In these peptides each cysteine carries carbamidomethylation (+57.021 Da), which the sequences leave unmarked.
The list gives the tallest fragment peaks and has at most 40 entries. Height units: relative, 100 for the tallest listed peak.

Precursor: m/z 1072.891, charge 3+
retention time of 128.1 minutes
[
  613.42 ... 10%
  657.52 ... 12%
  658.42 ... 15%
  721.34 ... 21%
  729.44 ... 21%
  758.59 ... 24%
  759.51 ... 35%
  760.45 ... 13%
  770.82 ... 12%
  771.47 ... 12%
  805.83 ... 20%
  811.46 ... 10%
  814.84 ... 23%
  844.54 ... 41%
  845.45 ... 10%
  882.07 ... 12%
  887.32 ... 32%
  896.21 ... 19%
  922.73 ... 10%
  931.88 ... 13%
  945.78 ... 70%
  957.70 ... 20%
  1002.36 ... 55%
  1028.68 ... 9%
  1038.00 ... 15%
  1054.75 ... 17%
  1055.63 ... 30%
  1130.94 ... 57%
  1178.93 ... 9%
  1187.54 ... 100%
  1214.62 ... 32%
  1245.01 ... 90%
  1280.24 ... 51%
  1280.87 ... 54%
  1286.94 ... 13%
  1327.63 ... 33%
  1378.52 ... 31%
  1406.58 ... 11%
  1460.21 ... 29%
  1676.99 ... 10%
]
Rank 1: GIFLTHGHEHAIGAVSYVLEQLDAPVYGSK[Label:13C(6)15N(2)]
Confidence: probable, 90%
Modified residues: a heavy SILAC label on K30; Intensity explained: 68%; Organism: Staphylococcus aureus; Neutral mass: 3215.651 Da; Stretches of unproven order: G1-I12, G13-A14, Y17-V18, E20-Q21, P25-V26, G28-K30
Peaks accounted for:
[
  613.42 ... 10% = unknown
  657.52 ... 12% = b12++
  658.42 ... 15% = y6
  721.34 ... 21% = b14++
  729.44 ... 21% = y7
  758.59 ... 24% = unknown
  759.51 ... 35% = unknown
  760.45 ... 13% = unknown
  770.82 ... 12% = b15++
  771.47 ... 12% = unknown
  805.83 ... 20% = unknown
  811.46 ... 10% = unknown
  814.84 ... 23% = b16++
  844.54 ... 41% = y8
  845.45 ... 10% = unknown
  882.07 ... 12% = unknown
  887.32 ... 32% = unknown
  896.21 ... 19% = b17++ or y25+++
  922.73 ... 10% = unknown
  931.88 ... 13% = unknown
  945.78 ... 70% = b18++
  957.70 ... 20% = y9
  1002.36 ... 55% = b19++
  1028.68 ... 9% = unknown
  1038.00 ... 15% = unknown
  1054.75 ... 17% = unknown
  1055.63 ... 30% = unknown
  1130.94 ... 57% = b21++
  1178.93 ... 9% = unknown
  1187.54 ... 100% = b22++
  1214.62 ... 32% = y11
  1245.01 ... 90% = b23++
  1280.24 ... 51% = b24++
  1280.87 ... 54% = unknown
  1286.94 ... 13% = unknown
  1327.63 ... 33% = y12
  1378.52 ... 31% = b26++
  1406.58 ... 11% = unknown
  1460.21 ... 29% = b27++
  1676.99 ... 10% = y15
]

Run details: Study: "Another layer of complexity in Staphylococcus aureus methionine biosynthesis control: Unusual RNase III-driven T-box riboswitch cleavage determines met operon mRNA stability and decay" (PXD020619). Species sampled: Staphylococcus aureus subsp. aureus str. Newman. Proteolytic enzyme: trypsin. The technique used to fragment the peptides was CID. Fragment m/z values are accurate only to about 0.5.